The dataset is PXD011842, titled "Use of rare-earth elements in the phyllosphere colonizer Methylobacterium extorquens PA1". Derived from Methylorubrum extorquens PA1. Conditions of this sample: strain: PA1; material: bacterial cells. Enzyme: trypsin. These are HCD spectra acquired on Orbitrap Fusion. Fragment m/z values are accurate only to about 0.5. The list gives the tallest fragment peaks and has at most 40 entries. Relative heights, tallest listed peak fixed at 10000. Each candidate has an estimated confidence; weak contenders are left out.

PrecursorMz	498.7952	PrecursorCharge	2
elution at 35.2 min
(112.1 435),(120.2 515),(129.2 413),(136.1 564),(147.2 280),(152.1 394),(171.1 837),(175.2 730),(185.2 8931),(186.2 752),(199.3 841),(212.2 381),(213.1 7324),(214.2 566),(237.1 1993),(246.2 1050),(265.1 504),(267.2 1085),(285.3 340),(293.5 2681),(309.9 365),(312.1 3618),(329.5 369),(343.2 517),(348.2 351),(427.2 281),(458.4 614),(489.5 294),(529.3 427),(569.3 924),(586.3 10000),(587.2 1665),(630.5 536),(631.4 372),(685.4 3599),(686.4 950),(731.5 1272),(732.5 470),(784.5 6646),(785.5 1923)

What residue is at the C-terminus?
Arginine, written R.

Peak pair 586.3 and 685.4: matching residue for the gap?
The gap equals 99.1 and corresponds to valine (V), which has a residue mass of 99.1.

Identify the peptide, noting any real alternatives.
{"VIVVPNEAR": "99%"}

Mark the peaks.
y1 at 175.2, y2 at 246.2, y5 at 586.3, y5++ at 293.5, y6 at 685.4, y6++ at 343.2, y7 at 784.5, b2 at 213.1, b3 at 312.1, y5-NH3 at 569.3, a2 at 185.2, y5 iso1 at 587.2, y6 iso1 at 686.4, y7 iso1 at 785.5

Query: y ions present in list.
y1, y2, y5, y6 and y7.

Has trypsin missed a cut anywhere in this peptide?
The peptide contains none.

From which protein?
Translation initiation factor IF-2 (infB, A0A2N9AQR3), residues 738 to 746.